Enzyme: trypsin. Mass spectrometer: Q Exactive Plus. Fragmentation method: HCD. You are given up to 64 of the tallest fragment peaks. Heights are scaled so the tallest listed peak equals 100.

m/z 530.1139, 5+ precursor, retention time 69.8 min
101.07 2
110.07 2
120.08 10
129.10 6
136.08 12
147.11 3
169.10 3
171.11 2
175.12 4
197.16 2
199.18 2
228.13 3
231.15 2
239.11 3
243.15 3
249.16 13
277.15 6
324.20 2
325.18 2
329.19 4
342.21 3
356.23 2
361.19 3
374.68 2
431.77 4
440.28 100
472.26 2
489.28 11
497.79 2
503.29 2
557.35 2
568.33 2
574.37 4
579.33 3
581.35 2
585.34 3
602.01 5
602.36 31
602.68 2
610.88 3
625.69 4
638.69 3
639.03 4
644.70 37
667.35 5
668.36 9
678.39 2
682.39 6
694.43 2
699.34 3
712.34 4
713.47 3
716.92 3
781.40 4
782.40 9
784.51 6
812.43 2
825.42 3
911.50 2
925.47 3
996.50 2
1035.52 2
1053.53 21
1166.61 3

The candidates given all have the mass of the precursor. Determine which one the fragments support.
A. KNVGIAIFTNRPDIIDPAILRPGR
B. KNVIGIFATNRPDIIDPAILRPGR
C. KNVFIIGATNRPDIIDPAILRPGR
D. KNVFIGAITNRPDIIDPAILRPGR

The answer is C, KNVFIIGATNRPDIIDPAILRPGR. b and y ions that find a matching peak: 11 for A, 12 for B, 16 for C and 14 for D.

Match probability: 90%
Fragment annotation: y8^2 440.28 | y18^3 644.70 | b5 602.36 | b4 489.28 | imm(F) 120.08 | y19^3 682.39 | y16^3 602.01 | a5 574.37 | y8-NH3^2 431.77 | y3 329.19 | y1 175.12 | y17^3 625.69 | b3 342.21 | y13^2 716.92 | internal NVF 361.19 | b5-NH3 585.34 | y11^2 610.88 | b2 243.15 | internal PA 169.10 | y9^2 497.79 | b4-NH3 472.26 | y5-NH3 581.35 | y6^2 356.23 | b3-H2O 324.20 | y15^3 568.33 | b3-NH3 325.18 | internal IG 171.11 | y6-NH3 694.43